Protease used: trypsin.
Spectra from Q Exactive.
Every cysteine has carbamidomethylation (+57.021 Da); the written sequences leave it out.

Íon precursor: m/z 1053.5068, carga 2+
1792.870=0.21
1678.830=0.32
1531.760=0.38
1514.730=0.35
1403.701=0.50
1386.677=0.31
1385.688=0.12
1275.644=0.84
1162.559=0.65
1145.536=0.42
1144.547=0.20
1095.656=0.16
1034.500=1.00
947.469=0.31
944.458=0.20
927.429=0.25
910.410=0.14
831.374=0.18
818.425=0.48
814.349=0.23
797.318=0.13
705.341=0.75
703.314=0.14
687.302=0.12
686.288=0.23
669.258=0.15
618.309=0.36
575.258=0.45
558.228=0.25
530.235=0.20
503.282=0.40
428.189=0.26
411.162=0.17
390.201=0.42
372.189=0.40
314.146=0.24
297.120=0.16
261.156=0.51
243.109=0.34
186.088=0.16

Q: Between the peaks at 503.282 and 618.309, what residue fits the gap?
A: The residue matching the gap of 115.027 is aspartate (D), residue mass 115.027.

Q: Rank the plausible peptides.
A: ANQNFQQLQSELSDIENK
Posterior probability: 99%
Lower-ranked matches: -

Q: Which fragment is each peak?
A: [(186.088, "b2"), (243.109, "int NQ"), (261.156, "y2"), (297.120, "b3-NH3"), (314.146, "b3"), (372.189, "y3-H2O"), (390.201, "y3"), (411.162, "b4-NH3"), (428.189, "b4"), (503.282, "y4"), (558.228, "b5-NH3"), (575.258, "b5"), (618.309, "y5"), (686.288, "b6-NH3"), (703.314, "b6"), (705.341, "y6"), (814.349, "b7-NH3"), (818.425, "y7"), (831.374, "b7"), (927.429, "b8-NH3"), (944.458, "b8"), (947.469, "y8"), (1034.500, "y9"), (1144.547, "y10-H2O"), (1145.536, "y10-NH3"), (1162.559, "y10"), (1275.644, "y11"), (1385.688, "y12-H2O"), (1386.677, "y12-NH3"), (1403.701, "y12"), (1514.730, "y13-NH3"), (1531.760, "y13"), (1678.830, "y14"), (1792.870, "y15")]

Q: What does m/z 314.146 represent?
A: The annotation at m/z 314.146 is b3, which stands for the first 3 residues (ANQ), charge 1+.

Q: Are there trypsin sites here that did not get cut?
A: There are none.